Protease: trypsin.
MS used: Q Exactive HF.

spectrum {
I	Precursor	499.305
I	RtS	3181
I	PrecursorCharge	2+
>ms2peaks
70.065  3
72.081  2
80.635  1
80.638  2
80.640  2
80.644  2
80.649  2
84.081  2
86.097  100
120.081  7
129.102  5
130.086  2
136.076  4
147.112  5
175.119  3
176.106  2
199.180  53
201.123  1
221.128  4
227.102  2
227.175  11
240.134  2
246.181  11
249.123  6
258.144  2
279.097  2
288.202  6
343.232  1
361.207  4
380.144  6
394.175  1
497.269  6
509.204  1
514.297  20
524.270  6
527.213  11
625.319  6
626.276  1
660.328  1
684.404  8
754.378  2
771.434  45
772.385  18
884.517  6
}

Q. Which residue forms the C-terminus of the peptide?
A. R, arginine.

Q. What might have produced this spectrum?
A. ILSGIPELR
Match confidence: high, 99%

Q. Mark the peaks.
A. 175.12 y1, 288.20 y2, 514.30 y4, 684.40 y6, 771.43 y7, 884.52 y8, 227.18 b2, 497.27 y4-NH3, 199.18 a2, 201.12 internal LS, 227.10 internal PE, 240.13 internal LSG-H2O, 258.14 internal LSG, 70.07 immonium P, 86.10 immonium L/I
Probably mixed in: LIFTYDVK/2 at m/z 499.78, with 147.11 y1, 246.18 y2, 361.21 y3, 524.27 y4, 625.32 y5, 772.39 y6